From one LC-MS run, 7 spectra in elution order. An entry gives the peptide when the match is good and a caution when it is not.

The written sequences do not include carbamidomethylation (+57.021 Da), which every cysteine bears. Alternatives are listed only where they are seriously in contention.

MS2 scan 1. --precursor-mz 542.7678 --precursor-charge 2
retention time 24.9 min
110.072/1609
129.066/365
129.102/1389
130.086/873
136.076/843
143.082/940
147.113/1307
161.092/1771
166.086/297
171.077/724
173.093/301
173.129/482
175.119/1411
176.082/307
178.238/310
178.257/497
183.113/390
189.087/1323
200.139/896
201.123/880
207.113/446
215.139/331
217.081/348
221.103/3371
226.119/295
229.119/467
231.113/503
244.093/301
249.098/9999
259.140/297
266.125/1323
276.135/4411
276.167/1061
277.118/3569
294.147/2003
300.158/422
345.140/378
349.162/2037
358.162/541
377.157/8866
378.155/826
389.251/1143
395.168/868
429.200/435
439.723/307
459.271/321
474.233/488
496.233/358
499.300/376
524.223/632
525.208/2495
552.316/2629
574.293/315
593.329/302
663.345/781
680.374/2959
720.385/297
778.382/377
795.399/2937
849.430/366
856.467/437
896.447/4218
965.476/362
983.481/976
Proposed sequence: TSTDQYLTR (99%)
Calculated mass: 1083.5197 Da; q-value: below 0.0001; Protein's organism: Moorella thermoacetica
Explained peaks:
110.072/1609 = ?
129.066/365 = ?
129.102/1389 = ?
130.086/873 = ?
136.076/843 = Imm-Y
143.082/940 = ?
147.113/1307 = ?
161.092/1771 = a2+
166.086/297 = ?
171.077/724 = b2-H2O+
173.093/301 = ?
173.129/482 = ?
175.119/1411 = y1+
176.082/307 = ?
178.238/310 = ?
178.257/497 = ?
183.113/390 = ?
189.087/1323 = b2+
200.139/896 = ?
201.123/880 = ?
207.113/446 = ?
215.139/331 = ?
217.081/348 = ?
221.103/3371 = ?
226.119/295 = ?
229.119/467 = ?
231.113/503 = ?
244.093/301 = ?
249.098/9999 = ?
259.140/297 = y2-NH3+
266.125/1323 = ?
276.135/4411 = ?
276.167/1061 = y2+
277.118/3569 = ?
294.147/2003 = ?
300.158/422 = ?
345.140/378 = TDQ internal
349.162/2037 = ?
358.162/541 = ?
377.157/8866 = ?
378.155/826 = ?
389.251/1143 = y3+
395.168/868 = ?
429.200/435 = ?
439.723/307 = y7-H2O++
459.271/321 = ?
474.233/488 = ?
496.233/358 = ?
499.300/376 = ?
524.223/632 = ?
525.208/2495 = ?
552.316/2629 = y4+
574.293/315 = ?
593.329/302 = ?
663.345/781 = y5-NH3+
680.374/2959 = y5+
720.385/297 = ?
778.382/377 = ?
795.399/2937 = y6+
849.430/366 = ?
856.467/437 = ?
896.447/4218 = y7+
965.476/362 = y8-H2O+
983.481/976 = y8+

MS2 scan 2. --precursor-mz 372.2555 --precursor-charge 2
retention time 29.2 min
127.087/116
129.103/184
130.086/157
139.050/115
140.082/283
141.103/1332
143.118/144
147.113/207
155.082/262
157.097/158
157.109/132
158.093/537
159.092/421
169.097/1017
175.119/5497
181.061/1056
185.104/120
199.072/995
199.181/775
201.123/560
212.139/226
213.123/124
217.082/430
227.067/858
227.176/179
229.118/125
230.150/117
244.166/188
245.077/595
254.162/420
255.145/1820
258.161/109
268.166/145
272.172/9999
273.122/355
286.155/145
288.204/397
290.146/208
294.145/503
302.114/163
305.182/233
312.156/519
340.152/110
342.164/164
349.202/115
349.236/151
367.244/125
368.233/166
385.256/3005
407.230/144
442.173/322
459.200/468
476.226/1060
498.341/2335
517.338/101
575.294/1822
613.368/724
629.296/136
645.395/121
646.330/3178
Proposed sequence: IIVITGK (80%)
Explained peaks:
127.087/116 = ?
129.103/184 = y1-H2O+
130.086/157 = y1-NH3+
139.050/115 = ?
140.082/283 = ?
141.103/1332 = ?
143.118/144 = ?
147.113/207 = y1+
155.082/262 = ?
157.097/158 = ?
157.109/132 = ?
158.093/537 = ?
159.092/421 = ?
169.097/1017 = ?
175.119/5497 = ?
181.061/1056 = ?
185.104/120 = ?
199.072/995 = ?
199.181/775 = a2+
201.123/560 = y4-NH3++
212.139/226 = ?
213.123/124 = ?
217.082/430 = ?
227.067/858 = ?
227.176/179 = b2+
229.118/125 = ?
230.150/117 = ?
244.166/188 = ?
245.077/595 = ?
254.162/420 = ?
255.145/1820 = ?
258.161/109 = ?
268.166/145 = ?
272.172/9999 = ?
273.122/355 = ?
286.155/145 = ?
288.204/397 = ?
290.146/208 = ?
294.145/503 = ?
302.114/163 = ?
305.182/233 = y3+
312.156/519 = ?
340.152/110 = ?
342.164/164 = ?
349.202/115 = ?
349.236/151 = ?
367.244/125 = ?
368.233/166 = ?
385.256/3005 = ?
407.230/144 = ?
442.173/322 = ?
459.200/468 = ?
476.226/1060 = ?
498.341/2335 = ?
517.338/101 = y5+
575.294/1822 = ?
613.368/724 = ?
629.296/136 = ?
645.395/121 = ?
646.330/3178 = ?

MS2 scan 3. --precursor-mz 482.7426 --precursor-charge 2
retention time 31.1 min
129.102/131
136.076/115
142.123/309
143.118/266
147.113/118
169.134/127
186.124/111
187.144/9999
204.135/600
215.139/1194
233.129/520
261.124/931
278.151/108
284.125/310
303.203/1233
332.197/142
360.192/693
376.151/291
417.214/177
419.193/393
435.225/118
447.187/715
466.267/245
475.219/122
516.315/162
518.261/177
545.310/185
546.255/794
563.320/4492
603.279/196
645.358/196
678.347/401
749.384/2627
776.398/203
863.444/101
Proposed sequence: TSMELVER (90%)
Calculated mass: 963.4695 Da; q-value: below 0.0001
Explained peaks:
129.102/131 = ?
136.076/115 = ?
142.123/309 = ?
143.118/266 = ?
147.113/118 = ?
169.134/127 = ?
186.124/111 = ?
187.144/9999 = ?
204.135/600 = ?
215.139/1194 = ?
233.129/520 = ?
261.124/931 = ?
278.151/108 = ?
284.125/310 = ?
303.203/1233 = ?
332.197/142 = ?
360.192/693 = ?
376.151/291 = ?
417.214/177 = ?
419.193/393 = ?
435.225/118 = ?
447.187/715 = ?
466.267/245 = ?
475.219/122 = ?
516.315/162 = y4+
518.261/177 = ?
545.310/185 = ?
546.255/794 = ?
563.320/4492 = ?
603.279/196 = ?
645.358/196 = y5+
678.347/401 = ?
749.384/2627 = ?
776.398/203 = y6+
863.444/101 = y7+
Another precursor seems to contribute: TIADPYVGK, charge 2, m/z 482.26; its peaks: 147.113: y1+, 204.135: y2+, 215.139: b2+, 303.203: y3+, 466.267: y4+, 563.320: y5+, 678.347: y6+, 749.384: y7+

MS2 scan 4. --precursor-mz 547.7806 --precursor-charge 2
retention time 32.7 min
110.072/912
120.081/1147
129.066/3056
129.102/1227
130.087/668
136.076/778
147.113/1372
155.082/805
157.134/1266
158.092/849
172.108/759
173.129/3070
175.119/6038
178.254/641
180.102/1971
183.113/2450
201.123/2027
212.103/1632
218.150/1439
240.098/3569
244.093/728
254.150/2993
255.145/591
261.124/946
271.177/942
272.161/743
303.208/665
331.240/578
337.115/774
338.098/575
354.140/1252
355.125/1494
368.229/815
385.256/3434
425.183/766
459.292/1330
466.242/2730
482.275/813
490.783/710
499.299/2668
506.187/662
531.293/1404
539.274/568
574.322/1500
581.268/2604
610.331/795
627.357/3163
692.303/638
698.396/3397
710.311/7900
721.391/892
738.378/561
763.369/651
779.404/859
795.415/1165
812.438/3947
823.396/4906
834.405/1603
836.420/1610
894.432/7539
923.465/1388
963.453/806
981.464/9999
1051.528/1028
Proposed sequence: ISAIEDQYR (99%)
Calculated mass: 1093.5404 Da; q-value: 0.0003
Explained peaks:
110.072/912 = ?
120.081/1147 = ?
129.066/3056 = ?
129.102/1227 = ?
130.087/668 = ?
136.076/778 = Imm-Y
147.113/1372 = ?
155.082/805 = ?
157.134/1266 = ?
158.092/849 = y1-NH3+
172.108/759 = ?
173.129/3070 = a2+
175.119/6038 = y1+
178.254/641 = ?
180.102/1971 = ?
183.113/2450 = b2-H2O+
201.123/2027 = b2+
212.103/1632 = ?
218.150/1439 = ?
240.098/3569 = ?
244.093/728 = DQ internal
254.150/2993 = b3-H2O+
255.145/591 = ?
261.124/946 = ?
271.177/942 = ?
272.161/743 = b3+
303.208/665 = ?
331.240/578 = ?
337.115/774 = ?
338.098/575 = ?
354.140/1252 = ?
355.125/1494 = ?
368.229/815 = ?
385.256/3434 = ?
425.183/766 = ?
459.292/1330 = ?
466.242/2730 = y3+
482.275/813 = ?
490.783/710 = ?
499.299/2668 = ?
506.187/662 = ?
531.293/1404 = ?
539.274/568 = ?
574.322/1500 = ?
581.268/2604 = y4+
610.331/795 = ?
627.357/3163 = ?
692.303/638 = y5-H2O+
698.396/3397 = ?
710.311/7900 = y5+
721.391/892 = ?
738.378/561 = ?
763.369/651 = ?
779.404/859 = ?
795.415/1165 = ?
812.438/3947 = ?
823.396/4906 = y6+
834.405/1603 = ?
836.420/1610 = ?
894.432/7539 = y7+
923.465/1388 = ?
963.453/806 = y8-H2O+
981.464/9999 = y8+
1051.528/1028 = ?
Another precursor seems to contribute: EQDFDGAIAK, charge 2, m/z 547.26; its peaks: 147.113: y1+, 218.150: y2+, 459.292: y5+, 574.322: y6+, 721.391: y7+, 836.420: y8+

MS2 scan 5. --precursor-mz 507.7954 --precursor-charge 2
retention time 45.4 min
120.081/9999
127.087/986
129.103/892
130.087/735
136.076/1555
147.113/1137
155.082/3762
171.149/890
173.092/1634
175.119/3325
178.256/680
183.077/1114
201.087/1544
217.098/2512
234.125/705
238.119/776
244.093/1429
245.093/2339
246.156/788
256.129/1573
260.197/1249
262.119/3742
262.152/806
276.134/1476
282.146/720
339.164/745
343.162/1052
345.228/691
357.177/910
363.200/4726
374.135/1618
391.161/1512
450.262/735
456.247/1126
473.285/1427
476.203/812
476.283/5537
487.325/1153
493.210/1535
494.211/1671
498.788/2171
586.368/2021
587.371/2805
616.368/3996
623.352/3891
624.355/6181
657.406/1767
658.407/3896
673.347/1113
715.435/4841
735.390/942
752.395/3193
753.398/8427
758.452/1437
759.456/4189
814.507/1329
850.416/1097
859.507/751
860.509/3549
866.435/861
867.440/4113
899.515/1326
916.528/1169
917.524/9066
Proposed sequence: EAVVENIIK (90%)
Calculated mass: 1013.5757 Da; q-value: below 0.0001
Explained peaks:
120.081/9999 = ?
127.087/986 = ?
129.103/892 = y1-H2O+
130.087/735 = y1-NH3+
136.076/1555 = ?
147.113/1137 = y1+
155.082/3762 = ?
171.149/890 = ?
173.092/1634 = a2+
175.119/3325 = ?
178.256/680 = ?
183.077/1114 = b2-H2O+
201.087/1544 = b2+
217.098/2512 = ?
234.125/705 = ?
238.119/776 = ?
244.093/1429 = ?
245.093/2339 = ?
246.156/788 = ?
256.129/1573 = ?
260.197/1249 = y2+
262.119/3742 = ?
262.152/806 = ?
276.134/1476 = ?
282.146/720 = b3-H2O+
339.164/745 = ?
343.162/1052 = ?
345.228/691 = ?
357.177/910 = ?
363.200/4726 = ?
374.135/1618 = ?
391.161/1512 = ?
450.262/735 = ?
456.247/1126 = ?
473.285/1427 = ?
476.203/812 = ?
476.283/5537 = ?
487.325/1153 = y4+
493.210/1535 = ?
494.211/1671 = ?
498.788/2171 = p-H2O++
586.368/2021 = ?
587.371/2805 = ?
616.368/3996 = y5+
623.352/3891 = ?
624.355/6181 = ?
657.406/1767 = ?
658.407/3896 = ?
673.347/1113 = ?
715.435/4841 = y6+
735.390/942 = ?
752.395/3193 = ?
753.398/8427 = ?
758.452/1437 = ?
759.456/4189 = ?
814.507/1329 = y7+
850.416/1097 = ?
859.507/751 = ?
860.509/3549 = ?
866.435/861 = ?
867.440/4113 = ?
899.515/1326 = ?
916.528/1169 = ?
917.524/9066 = ?
Another precursor seems to contribute: FNEFITSR, charge 2, m/z 507.26; its peaks: 175.119: y1+, 262.119: b2+, 262.152: y2+, 363.200: y3+, 391.161: b3+, 476.283: y4+, 623.352: y5+, 752.395: y6+, 866.435: y7+

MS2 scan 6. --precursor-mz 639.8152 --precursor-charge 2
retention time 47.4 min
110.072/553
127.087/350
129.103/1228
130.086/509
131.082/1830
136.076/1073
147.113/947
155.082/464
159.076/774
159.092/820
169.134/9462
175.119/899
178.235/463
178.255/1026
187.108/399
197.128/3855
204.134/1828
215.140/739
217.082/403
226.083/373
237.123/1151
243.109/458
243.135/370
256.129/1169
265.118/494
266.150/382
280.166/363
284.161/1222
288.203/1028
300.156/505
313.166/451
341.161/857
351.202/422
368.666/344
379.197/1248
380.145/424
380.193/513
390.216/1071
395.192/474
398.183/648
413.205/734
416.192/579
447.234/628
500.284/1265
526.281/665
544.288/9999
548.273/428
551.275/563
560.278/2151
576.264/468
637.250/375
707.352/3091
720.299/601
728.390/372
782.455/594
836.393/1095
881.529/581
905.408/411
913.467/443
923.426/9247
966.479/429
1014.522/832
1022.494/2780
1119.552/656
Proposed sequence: TYTGQLDPDLR (90%)
Calculated mass: 1277.6252 Da; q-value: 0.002; Protein's organism: Moorella thermoacetica
Explained peaks:
110.072/553 = ?
127.087/350 = ?
129.103/1228 = ?
130.086/509 = ?
131.082/1830 = ?
136.076/1073 = Imm-Y
147.113/947 = ?
155.082/464 = ?
159.076/774 = ?
159.092/820 = ?
169.134/9462 = ?
175.119/899 = y1+
178.235/463 = ?
178.255/1026 = ?
187.108/399 = ?
197.128/3855 = ?
204.134/1828 = ?
215.140/739 = ?
217.082/403 = ?
226.083/373 = ?
237.123/1151 = a2+
243.109/458 = ?
243.135/370 = ?
256.129/1169 = ?
265.118/494 = b2+
266.150/382 = ?
280.166/363 = ?
284.161/1222 = ?
288.203/1028 = y2+
300.156/505 = ?
313.166/451 = ?
341.161/857 = ?
351.202/422 = ?
368.666/344 = ?
379.197/1248 = ?
380.145/424 = ?
380.193/513 = ?
390.216/1071 = ?
395.192/474 = ?
398.183/648 = ?
413.205/734 = ?
416.192/579 = ?
447.234/628 = ?
500.284/1265 = y4+
526.281/665 = ?
544.288/9999 = ?
548.273/428 = ?
551.275/563 = ?
560.278/2151 = ?
576.264/468 = ?
637.250/375 = ?
707.352/3091 = ?
720.299/601 = ?
728.390/372 = y6+
782.455/594 = ?
836.393/1095 = ?
881.529/581 = ?
905.408/411 = ?
913.467/443 = y8+
923.426/9247 = ?
966.479/429 = ?
1014.522/832 = y9+
1022.494/2780 = ?
1119.552/656 = ?

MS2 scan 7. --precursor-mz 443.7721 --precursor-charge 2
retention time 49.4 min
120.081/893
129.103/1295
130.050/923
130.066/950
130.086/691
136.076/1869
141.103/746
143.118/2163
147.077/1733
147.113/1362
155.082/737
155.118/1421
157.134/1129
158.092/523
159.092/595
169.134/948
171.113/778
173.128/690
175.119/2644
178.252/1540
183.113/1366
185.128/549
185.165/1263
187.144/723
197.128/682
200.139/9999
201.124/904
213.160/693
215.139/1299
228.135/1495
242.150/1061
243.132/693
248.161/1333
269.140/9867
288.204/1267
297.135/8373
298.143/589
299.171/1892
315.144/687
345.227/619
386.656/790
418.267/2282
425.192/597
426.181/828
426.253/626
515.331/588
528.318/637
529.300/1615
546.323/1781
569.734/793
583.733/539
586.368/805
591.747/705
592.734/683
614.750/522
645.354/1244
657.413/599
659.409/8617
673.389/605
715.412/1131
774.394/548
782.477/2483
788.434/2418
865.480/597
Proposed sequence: NILQGLTK (99%)
Calculated mass: 885.5284 Da; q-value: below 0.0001; Protein's organism: Moorella thermoacetica
Explained peaks:
120.081/893 = ?
129.103/1295 = y1-H2O+
130.050/923 = ?
130.066/950 = ?
130.086/691 = y1-NH3+
136.076/1869 = ?
141.103/746 = ?
143.118/2163 = ?
147.077/1733 = ?
147.113/1362 = y1+
155.082/737 = ?
155.118/1421 = ?
157.134/1129 = ?
158.092/523 = ?
159.092/595 = ?
169.134/948 = ?
171.113/778 = ?
173.128/690 = ?
175.119/2644 = ?
178.252/1540 = ?
183.113/1366 = ?
185.128/549 = ?
185.165/1263 = ?
187.144/723 = ?
197.128/682 = ?
200.139/9999 = a2+
201.124/904 = y4-NH3++
213.160/693 = ?
215.139/1299 = ?
228.135/1495 = b2+
242.150/1061 = ?
243.132/693 = ?
248.161/1333 = y2+
269.140/9867 = ?
288.204/1267 = ?
297.135/8373 = ?
298.143/589 = ?
299.171/1892 = LQG internal
315.144/687 = ?
345.227/619 = ?
386.656/790 = ?
418.267/2282 = y4+
425.192/597 = ?
426.181/828 = ?
426.253/626 = ?
515.331/588 = ?
528.318/637 = y5-H2O+
529.300/1615 = y5-NH3+
546.323/1781 = y5+
569.734/793 = ?
583.733/539 = ?
586.368/805 = ?
591.747/705 = ?
592.734/683 = ?
614.750/522 = ?
645.354/1244 = ?
657.413/599 = ?
659.409/8617 = y6+
673.389/605 = ?
715.412/1131 = ?
774.394/548 = ?
782.477/2483 = ?
788.434/2418 = ?
865.480/597 = ?

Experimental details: Organism: Moorella thermoacetica ATCC 39073. Experimental condition: strain: ATCC 39073. Protease used: trypsin. Peptides were fragmented with HCD and the spectra were recorded on Orbitrap Fusion Lumos.